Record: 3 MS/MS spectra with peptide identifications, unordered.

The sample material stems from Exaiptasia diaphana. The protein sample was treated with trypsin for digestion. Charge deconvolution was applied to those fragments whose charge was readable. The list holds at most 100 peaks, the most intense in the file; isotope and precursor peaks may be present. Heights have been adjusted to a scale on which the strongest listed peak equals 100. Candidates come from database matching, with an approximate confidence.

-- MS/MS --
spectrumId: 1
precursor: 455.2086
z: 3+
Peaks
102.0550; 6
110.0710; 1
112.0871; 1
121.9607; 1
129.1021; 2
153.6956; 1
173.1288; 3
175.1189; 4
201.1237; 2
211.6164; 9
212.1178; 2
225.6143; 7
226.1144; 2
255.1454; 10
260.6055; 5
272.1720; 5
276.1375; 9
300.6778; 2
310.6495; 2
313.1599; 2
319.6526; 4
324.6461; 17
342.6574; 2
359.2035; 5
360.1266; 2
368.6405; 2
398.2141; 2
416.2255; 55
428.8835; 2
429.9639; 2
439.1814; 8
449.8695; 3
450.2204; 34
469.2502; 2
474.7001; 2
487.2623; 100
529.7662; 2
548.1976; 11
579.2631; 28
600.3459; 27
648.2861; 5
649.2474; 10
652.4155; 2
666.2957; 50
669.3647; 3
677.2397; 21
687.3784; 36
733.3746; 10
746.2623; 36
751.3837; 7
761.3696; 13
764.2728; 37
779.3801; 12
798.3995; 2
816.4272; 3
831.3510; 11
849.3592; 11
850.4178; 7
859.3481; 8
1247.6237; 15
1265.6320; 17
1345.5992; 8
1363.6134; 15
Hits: {"SRS(ph)HESLAGSPR": "probable, 95%"}
Chemical formula: C51H87N20O22P
Theoretical neutral mass: 1362.6041 Da
Explained intensity: 77%
Fragment annotation:
imm. E: 102.0550
imm. H: 110.0710
imm. R-17: 112.0871
int SL-28: 173.1288
y1: 175.1189
int SL: 201.1237
b4-98^2+: 225.6143
b4-98^2+ isotope: 226.1144
y2-17: 255.1454
y2: 272.1720
y6^2+: 300.6778
b3-98: 313.1599
y3: 359.2035
y4-18: 398.2141
y4: 416.2255
b7^2+: 439.1814
b4-98: 450.2204
y5-18: 469.2502
b8^2+: 474.7001
y5: 487.2623
b4: 548.1976
b5-98: 579.2631
y6: 600.3459
a5: 649.2474
b6-98: 666.2957
y7-18: 669.3647
b5: 677.2397
y7: 687.3784
b6-18: 746.2623
b6: 764.2728
b7-98: 779.3801
y8: 816.4272
b8-98: 850.4178
b7-18: 859.3481
prec: 1363.6134

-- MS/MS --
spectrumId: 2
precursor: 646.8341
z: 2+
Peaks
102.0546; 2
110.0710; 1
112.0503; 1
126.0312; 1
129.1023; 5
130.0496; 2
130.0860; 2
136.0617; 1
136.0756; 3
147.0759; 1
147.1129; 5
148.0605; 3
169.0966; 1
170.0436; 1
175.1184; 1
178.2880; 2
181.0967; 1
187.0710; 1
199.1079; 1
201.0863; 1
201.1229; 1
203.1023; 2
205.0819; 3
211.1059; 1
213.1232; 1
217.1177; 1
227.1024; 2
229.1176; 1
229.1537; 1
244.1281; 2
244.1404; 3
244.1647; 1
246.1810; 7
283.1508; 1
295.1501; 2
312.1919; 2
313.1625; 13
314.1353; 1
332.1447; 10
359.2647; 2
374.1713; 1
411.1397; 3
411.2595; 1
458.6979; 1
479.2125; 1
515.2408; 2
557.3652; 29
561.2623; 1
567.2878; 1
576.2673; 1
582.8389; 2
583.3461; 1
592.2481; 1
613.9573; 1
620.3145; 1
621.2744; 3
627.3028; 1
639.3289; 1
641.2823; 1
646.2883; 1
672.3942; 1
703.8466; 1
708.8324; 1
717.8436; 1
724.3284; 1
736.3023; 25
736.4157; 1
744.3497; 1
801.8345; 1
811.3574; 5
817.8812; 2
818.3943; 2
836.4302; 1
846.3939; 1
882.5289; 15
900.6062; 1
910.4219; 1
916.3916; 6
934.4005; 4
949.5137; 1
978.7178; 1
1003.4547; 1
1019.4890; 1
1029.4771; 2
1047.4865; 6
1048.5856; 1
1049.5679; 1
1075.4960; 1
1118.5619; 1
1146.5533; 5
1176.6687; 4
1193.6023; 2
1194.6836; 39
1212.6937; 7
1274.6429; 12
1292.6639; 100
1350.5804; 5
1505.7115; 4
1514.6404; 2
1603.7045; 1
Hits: {"RSS(ph)PIDPTIVK": "secure, 98%"}
Chemical formula: C53H94N15O20P
Theoretical neutral mass: 1291.6537 Da
Explained intensity: 62%
Fragment annotation:
y1-18: 129.1023
y1-17: 130.0860
y1: 147.1129
y2-17: 229.1537
b2: 244.1404
y2: 246.1810
int PTI: 312.1919
b3-98: 313.1625
int DPT: 314.1353
y3: 359.2647
b3: 411.1397
int PTIV: 411.2595
b8-18^2+: 458.6979
b9-18^2+: 515.2408
y5: 557.3652
b5: 621.2744
y6: 672.3942
b6: 736.3023
b8-98: 836.4302
y8: 882.5289
b8-18: 916.3916
b8: 934.4005
b9-98: 949.5137
a9: 1019.4890
b9-18: 1029.4771
b9: 1047.4865
b10-98: 1048.5856
a10: 1118.5619
b10: 1146.5533
prec: 1292.6639

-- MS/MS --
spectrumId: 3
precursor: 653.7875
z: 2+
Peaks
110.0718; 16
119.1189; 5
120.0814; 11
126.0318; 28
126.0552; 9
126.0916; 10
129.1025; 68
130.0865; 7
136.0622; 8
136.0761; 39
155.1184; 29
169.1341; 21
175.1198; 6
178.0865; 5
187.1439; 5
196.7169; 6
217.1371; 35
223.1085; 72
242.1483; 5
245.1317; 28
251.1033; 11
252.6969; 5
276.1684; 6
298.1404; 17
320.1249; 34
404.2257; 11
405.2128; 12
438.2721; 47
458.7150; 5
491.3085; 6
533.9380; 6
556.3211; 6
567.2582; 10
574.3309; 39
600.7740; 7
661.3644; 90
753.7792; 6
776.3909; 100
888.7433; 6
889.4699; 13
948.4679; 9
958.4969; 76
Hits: {"SYS(ph)LDSGIQTR": "secure, 99%"}
Chemical formula: C51H84N15O23P
Theoretical neutral mass: 1305.5602 Da
Explained intensity: 54%
Fragment annotation:
imm. Y: 136.0761
y1: 175.1198
a2: 223.1085
int IQ: 242.1483
b2: 251.1033
y2: 276.1684
b3-98: 320.1249
y3: 404.2257
y5-18: 556.3211
y5: 574.3309
y6: 661.3644
y7: 776.3909
y8: 889.4699
y9-98: 958.4969